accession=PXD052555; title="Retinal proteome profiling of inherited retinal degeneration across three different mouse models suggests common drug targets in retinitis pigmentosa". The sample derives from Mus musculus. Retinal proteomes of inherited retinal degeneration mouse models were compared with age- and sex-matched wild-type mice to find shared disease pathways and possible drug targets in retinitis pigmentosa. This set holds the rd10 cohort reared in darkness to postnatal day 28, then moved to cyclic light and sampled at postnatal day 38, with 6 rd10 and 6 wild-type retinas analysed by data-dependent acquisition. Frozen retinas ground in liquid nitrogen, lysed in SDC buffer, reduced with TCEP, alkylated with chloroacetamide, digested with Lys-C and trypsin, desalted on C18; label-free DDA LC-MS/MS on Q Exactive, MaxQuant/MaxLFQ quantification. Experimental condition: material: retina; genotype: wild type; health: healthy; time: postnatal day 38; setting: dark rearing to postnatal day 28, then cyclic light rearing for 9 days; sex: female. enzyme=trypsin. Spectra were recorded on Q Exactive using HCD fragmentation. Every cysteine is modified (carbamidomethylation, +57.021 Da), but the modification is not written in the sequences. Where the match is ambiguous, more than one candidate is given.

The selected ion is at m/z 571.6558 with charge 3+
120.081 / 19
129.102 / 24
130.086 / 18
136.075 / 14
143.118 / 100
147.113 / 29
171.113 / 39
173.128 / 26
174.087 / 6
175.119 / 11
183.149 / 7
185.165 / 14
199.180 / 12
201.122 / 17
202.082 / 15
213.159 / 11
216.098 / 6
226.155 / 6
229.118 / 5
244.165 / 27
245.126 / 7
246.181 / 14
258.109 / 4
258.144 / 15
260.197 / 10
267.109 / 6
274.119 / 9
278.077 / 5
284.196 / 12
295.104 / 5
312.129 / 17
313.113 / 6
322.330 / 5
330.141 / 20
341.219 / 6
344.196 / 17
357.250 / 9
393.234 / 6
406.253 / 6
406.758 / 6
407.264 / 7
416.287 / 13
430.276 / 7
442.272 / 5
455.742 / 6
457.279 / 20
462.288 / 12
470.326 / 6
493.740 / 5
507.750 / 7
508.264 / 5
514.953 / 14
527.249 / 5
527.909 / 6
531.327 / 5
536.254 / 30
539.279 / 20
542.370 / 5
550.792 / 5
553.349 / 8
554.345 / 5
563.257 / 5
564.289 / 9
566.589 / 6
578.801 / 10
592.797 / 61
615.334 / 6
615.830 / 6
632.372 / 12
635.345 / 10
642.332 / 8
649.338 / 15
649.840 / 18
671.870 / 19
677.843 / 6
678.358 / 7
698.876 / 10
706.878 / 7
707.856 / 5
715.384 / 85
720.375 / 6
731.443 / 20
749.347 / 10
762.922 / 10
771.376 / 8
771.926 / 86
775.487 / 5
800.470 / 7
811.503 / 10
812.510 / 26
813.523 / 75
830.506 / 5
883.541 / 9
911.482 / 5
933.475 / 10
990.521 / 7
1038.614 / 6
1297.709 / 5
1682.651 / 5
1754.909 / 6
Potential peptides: {"GLLSIRYPMEHGIVK": "very high, 99%"}
Chemical formula: C78H129N21O20S
Theoretical neutral mass: 1711.9443 Da
Error: +0.7 ppm
Bonds covered: 9 of 14
Order not shown by the fragments: G1-L2, I5-Y7, P8-E10
Explained peaks: 129.102 -> y1-H2O; 130.086 -> y1-NH3; 136.075 -> immonium Y; 143.118 -> a2; 147.113 -> y1; 171.113 -> b2; 246.181 -> y2; 284.196 -> b3; 393.234 -> b7-H2O++; 416.287 -> y4; 455.742 -> y8++; 514.953 -> y13+++; 553.349 -> y5; 649.338 -> b11++; 649.840 -> b11++ isotope; 671.870 -> y11++; 677.843 -> b12++; 706.878 -> y12-NH3++; 715.384 -> y12++; 762.922 -> y13-H2O++; 771.926 -> y13++
Further peaks fit a co-eluting peptide: TVEEAENIVVTTGVVR [z=3] - 175.119 -> y1; 201.122 -> b2; 430.276 -> y4; 531.327 -> y5; 632.372 -> y6; 731.443 -> y7; 830.506 -> y8